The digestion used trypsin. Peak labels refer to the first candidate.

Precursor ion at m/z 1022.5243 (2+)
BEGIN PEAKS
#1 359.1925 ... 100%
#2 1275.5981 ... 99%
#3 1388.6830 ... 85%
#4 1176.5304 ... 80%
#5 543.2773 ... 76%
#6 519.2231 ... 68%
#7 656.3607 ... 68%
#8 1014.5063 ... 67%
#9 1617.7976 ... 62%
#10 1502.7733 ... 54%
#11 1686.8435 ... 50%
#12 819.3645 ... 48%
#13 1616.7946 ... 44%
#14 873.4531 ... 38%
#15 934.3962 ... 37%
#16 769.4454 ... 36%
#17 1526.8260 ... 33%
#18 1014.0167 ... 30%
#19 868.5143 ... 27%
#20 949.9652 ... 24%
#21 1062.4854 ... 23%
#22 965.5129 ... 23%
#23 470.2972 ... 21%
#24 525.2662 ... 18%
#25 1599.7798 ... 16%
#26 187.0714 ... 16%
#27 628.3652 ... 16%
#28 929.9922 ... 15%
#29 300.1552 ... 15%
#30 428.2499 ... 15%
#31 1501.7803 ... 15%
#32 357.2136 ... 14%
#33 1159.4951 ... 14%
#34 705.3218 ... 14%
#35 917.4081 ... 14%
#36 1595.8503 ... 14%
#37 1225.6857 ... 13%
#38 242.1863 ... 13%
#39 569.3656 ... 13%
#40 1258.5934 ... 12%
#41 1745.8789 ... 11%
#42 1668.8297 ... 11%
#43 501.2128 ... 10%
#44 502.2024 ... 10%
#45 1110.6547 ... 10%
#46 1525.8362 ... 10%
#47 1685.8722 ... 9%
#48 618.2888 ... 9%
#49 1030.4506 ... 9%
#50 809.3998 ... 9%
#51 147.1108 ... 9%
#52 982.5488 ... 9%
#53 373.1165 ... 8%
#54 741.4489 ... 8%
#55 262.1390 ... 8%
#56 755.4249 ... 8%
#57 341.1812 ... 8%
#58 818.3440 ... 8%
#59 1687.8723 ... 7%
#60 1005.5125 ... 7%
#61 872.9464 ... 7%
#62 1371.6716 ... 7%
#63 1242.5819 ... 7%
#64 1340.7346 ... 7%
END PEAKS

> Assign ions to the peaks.
y1 +K	147.1108
y2 +D	262.1390
y3 +P	359.1925
y4 +C[+57.0215]	519.2231
y5 +V	618.2888
y6 +S	705.3218
y7 +N	819.3645
y8 +D	934.3962
y9 +K	1062.4854
y10 +N	1176.5304
y11 +V	1275.5981
y12 +I	1388.6830
y13 +I	1501.7803
y14 +D	1616.7946
y15^2 +K	872.9464
b2 +DA	187.0714
b3 +L	300.1552
b4 +K	428.2499
b5 +D	543.2773
b6 +I	656.3607
b7 +I	769.4454
b8 +V	868.5143
b9 +N	982.5488
b10 +K	1110.6547
b11 +D	1225.6857
b14 +NSV	1525.8362
y3-H2O	341.1812
y4-H2O	501.2128
y4-NH3	502.2024
y10-NH3	1159.4951
y12-NH3	1371.6716
y14-NH3	1599.7798
b5-H2O	525.2662
b15-NH3	1668.8297
a6	628.3652
a7	741.4489
precursor-NH3^2	1014.0167
int. LK	242.1863
int. LKD	357.2136
int. C[+57.0215]PD	373.1165
int. LKDI	470.2972
y14 iso1	1617.7976

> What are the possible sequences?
{"DALKDIIVNKDNSVC[+57.0215]PDK": "almost certain, 99%"}

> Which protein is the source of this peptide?
Pyrroloquinoline quinone-dependent pyranose dehydrogenase beta-propeller domain-containing protein (SMACR_09305, A0A8S8ZWW0), residues 389 to 406.